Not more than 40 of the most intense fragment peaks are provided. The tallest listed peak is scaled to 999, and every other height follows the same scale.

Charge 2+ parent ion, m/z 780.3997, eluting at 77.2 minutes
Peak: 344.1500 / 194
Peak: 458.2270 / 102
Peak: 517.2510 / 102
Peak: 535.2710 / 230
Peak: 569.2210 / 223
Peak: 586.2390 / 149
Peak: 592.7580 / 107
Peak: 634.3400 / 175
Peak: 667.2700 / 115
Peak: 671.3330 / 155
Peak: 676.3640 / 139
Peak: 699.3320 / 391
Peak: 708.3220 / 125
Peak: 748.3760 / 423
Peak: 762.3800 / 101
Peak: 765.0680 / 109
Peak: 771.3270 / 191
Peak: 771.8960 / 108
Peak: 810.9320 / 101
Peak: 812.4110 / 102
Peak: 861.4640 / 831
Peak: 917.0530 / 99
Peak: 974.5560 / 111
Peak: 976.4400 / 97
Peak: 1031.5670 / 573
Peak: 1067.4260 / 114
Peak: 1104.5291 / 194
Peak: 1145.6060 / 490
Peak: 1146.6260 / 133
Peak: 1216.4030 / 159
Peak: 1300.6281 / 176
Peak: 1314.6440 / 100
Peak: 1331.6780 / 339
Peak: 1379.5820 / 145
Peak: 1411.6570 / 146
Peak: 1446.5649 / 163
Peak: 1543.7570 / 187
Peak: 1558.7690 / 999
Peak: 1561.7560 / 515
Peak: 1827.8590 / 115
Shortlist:
* DIDANGILNVTATDK (0.99)
Chemical formula: C65H110N18O26
Monoisotopic mass: 1558.7839 Da
Precursor error: +0.6 ppm
Neutral mass: 1558.785 Da
Cleavage: one end was not made by the enzyme
Stretches of unproven order: D1-I2, T11-K15
Identified fragments:
  535.27 y5
  634.34 y6
  748.38 y7
  861.46 y8
  974.56 y9
  1031.57 y10
  1145.61 y11
  1331.68 y13
  344.15 b3
  586.24 b6
  699.33 b7
  812.41 b8
  1314.64 y13-NH3
  569.22 b6-NH3
  671.33 a7
  771.90 precursor-NH3++

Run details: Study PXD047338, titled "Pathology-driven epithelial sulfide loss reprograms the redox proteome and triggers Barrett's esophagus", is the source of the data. Sample: Homo sapiens. Sample details: material: esophageal biopsy. Enzyme used for proteolysis: trypsin. The data come from timsTOF Pro 2.